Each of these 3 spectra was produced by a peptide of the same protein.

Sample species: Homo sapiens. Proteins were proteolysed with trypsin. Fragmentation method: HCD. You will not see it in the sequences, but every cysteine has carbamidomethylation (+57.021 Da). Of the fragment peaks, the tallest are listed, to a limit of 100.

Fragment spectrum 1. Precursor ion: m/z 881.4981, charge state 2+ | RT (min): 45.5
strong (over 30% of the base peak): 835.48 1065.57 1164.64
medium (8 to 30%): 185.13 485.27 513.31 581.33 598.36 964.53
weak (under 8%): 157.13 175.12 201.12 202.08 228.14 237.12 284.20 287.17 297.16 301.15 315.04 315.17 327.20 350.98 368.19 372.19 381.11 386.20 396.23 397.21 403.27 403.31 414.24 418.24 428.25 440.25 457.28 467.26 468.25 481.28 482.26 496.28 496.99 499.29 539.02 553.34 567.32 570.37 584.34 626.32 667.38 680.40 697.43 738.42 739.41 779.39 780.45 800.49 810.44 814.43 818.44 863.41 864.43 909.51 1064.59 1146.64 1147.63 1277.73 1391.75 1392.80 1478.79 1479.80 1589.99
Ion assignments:
- a2, 157.13
- y1, 175.12
- b2, 185.13
- internal VT, 201.12
- internal SN, 202.08
- internal NI, 228.14
- b3, 284.20
- internal SNI-H2O, 297.16
- internal VSN, 301.15
- internal SNI, 315.17
- internal NIV, 327.20
- internal AVSN, 372.19
- internal VSNI, 414.24
- y8 2+, 418.24
- internal NIVT, 428.25
- a5, 457.28
- b5-H2O, 467.26
- b5-NH3, 468.25
- b5, 485.27
- y5, 513.31
- b6-NH3, 581.33
- b6, 598.36
- b7-NH3, 680.40
- b7, 697.43
- y7, 738.42
- b8-H2O, 780.45
- y8-NH3, 818.44
- y8, 835.48
- b9-H2O, 909.51
- y9, 964.53
- y10, 1065.57
- y11-H2O, 1146.64
- y11-NH3, 1147.63
- y11, 1164.64
- y12, 1277.73
- y13, 1391.75
- y14, 1478.79
- y14 isotope, 1479.80
Leading candidate: IAVSNIVTQ(deam)PPQPGAIR (confident)

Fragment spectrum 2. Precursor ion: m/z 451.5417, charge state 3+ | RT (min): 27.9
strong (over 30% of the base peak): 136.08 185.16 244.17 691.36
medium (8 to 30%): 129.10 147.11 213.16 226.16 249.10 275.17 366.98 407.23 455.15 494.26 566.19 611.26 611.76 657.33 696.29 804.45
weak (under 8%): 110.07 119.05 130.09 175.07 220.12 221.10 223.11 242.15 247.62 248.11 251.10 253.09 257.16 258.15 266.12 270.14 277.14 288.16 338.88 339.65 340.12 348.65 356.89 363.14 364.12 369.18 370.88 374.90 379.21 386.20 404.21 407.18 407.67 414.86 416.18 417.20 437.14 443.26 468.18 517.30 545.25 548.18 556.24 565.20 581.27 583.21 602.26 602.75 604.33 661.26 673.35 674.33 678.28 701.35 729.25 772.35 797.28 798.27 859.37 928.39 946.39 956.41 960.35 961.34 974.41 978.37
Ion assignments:
- imm. H, 110.07
- y1-H2O, 129.10
- y1-NH3, 130.09
- imm. Y, 136.08
- y1, 147.11
- internal YS-CO, 223.11
- y2-H2O, 226.16
- b2, 242.15
- y2, 244.17
- b4 2+, 247.62
- internal YS, 251.10
- internal HN(deam), 253.09
- internal QH, 266.12
- b6-H2O 2+, 339.65
- internal HN(deam)S, 340.12
- b6 2+, 348.65
- b3, 379.21
- y3, 407.23
- internal HN(deam)SD, 455.15
- internal QHN(deam)S, 468.18
- y4, 494.26
- y9 2+, 556.24
- b5, 581.27
- y10-H2O 2+, 611.26
- y10-NH3 2+, 611.76
- y5, 657.33
- b6-H2O, 678.28
- b6, 696.29
- y6, 772.35
- b8-H2O, 928.39
- b8, 946.39
- y8-H2O, 956.41
- y8, 974.41
Leading candidate: IQHN(deam)SDYSYPK (confident)

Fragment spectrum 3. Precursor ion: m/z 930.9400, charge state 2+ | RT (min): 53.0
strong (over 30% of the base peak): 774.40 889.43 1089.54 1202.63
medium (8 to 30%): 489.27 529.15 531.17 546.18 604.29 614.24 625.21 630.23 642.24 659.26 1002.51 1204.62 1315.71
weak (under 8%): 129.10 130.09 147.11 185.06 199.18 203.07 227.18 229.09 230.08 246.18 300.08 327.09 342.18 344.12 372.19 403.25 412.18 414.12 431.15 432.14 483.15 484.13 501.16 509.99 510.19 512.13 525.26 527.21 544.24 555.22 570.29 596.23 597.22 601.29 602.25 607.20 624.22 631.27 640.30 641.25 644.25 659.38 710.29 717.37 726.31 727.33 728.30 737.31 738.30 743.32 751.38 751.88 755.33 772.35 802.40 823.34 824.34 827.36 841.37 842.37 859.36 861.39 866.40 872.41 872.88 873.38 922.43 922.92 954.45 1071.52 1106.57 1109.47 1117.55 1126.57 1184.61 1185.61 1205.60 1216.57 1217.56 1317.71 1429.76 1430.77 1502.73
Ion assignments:
- y1-H2O, 129.10
- y1-NH3, 130.09
- y1, 147.11
- b2-H2O, 185.06
- internal LL-CO, 199.18
- b2, 203.07
- internal LL, 227.18
- internal NN, 229.09
- internal DN, 230.08
- y2, 246.18
- b3-H2O, 300.08
- internal NNL, 342.18
- internal DNN, 344.12
- b4-H2O, 414.12
- internal SDNN, 431.15
- b4, 432.14
- y4, 489.27
- b5-NH3, 529.15
- b5, 546.18
- y5, 604.29
- a6, 631.27
- b6-H2O, 641.25
- b6-NH3, 642.24
- b6, 659.26
- y6, 717.37
- b7-NH3, 755.33
- b7, 772.35
- y7, 774.40
- b8-H2O, 841.37
- b8-H2O isotope, 842.37
- y8-NH3, 872.41
- y8, 889.43
- parent-NH3 2+, 922.43
- b9-H2O, 954.45
- y9, 1002.51
- y10-H2O, 1071.52
- y10, 1089.54
- y11-H2O, 1184.61
- y11-NH3, 1185.61
- y11, 1202.63
- y12, 1315.71
- y13, 1429.76
- y13 isotope, 1430.77
Leading candidate: N(deam)SDNNLLSLDGLDNEVK (confident)

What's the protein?
Trafficking protein particle complex subunit 8 (TRAPPC8, Q9Y2L5).

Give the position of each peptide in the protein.
IAVSNIVTQPPQPGAIR (70-86), IQHNSDYSYPK (173-183), NSDNNLLSLDGLDNEVK (272-288).

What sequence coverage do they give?
Of 1435 residues, they cover 45 (3%).